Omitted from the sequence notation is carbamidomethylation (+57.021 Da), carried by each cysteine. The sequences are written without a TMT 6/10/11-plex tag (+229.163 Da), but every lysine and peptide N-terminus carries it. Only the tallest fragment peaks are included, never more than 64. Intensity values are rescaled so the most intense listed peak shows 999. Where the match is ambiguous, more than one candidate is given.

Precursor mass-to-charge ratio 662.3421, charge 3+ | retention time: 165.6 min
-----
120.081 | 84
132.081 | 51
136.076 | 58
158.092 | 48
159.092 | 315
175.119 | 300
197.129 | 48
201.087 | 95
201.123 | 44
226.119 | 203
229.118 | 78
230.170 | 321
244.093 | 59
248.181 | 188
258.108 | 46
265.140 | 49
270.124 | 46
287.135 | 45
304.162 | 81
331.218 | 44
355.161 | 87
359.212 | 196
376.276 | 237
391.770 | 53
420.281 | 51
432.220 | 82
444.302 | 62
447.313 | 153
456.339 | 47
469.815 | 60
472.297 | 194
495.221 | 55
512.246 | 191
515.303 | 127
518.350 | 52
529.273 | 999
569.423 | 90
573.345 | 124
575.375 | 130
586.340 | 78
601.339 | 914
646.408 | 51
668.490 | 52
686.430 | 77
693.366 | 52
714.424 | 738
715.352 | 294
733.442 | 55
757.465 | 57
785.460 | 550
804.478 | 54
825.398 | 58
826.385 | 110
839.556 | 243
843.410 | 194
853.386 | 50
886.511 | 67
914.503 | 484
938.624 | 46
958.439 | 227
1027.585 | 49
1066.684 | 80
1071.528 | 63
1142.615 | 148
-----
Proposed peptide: ELELAELDQWPQER [secure, 99%]
Modified residues: only the fixed ones | Chemical formula: C85[13C]4H138N21[15N]O29 | Calculated mass: 1984.0105 Da | Error: -3.0 ppm | Bond coverage: 13 of 13 | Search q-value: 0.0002 | Source protein: Piezo-type mechanosensitive ion channel component 1 (PIEZO1, Q92508) | Residues: 352-365 | Observed mass: 1984.004 Da | Order not fixed by the main ion series: none
Matched peaks: y1-NH3 = 158.092; imm. W = 159.092; y1 = 175.119; AE internal = 201.087; LD-CO internal = 201.123; PQ internal = 226.119; LD internal = 229.118; whole tag = 230.170; DQ internal = 244.093; QE internal = 258.108; y4^2+ = 265.140; y2-NH3 = 287.135; y2 = 304.162; a1 = 331.218; PQE internal = 355.161; b1 = 359.212; y3 = 432.220; a2 = 444.302; b2 = 472.297; y4-NH3 = 512.246; y4 = 529.273; a3 = 573.345; b3 = 601.339; a4 = 686.430; b4 = 714.424; y5 = 715.352; a5 = 757.465; b5 = 785.460; y6-H2O = 825.398; y6-NH3 = 826.385; y6 = 843.410; a6 = 886.511; b6 = 914.503; y7 = 958.439; b7 = 1027.585; y8 = 1071.528; b8 = 1142.615

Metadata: Taxon: Homo sapiens. Sample details: material: lung tissue; clinical group: never-smoker lung adenocarcinoma without EGFR or ALK alteration; extract: tryptic peptides, high-pH reversed-phase fraction, global proteome; fraction: 16. Proteins were subjected to digestion with trypsin. Spectra were acquired by HCD fragmentation; the instrument was Q Exactive.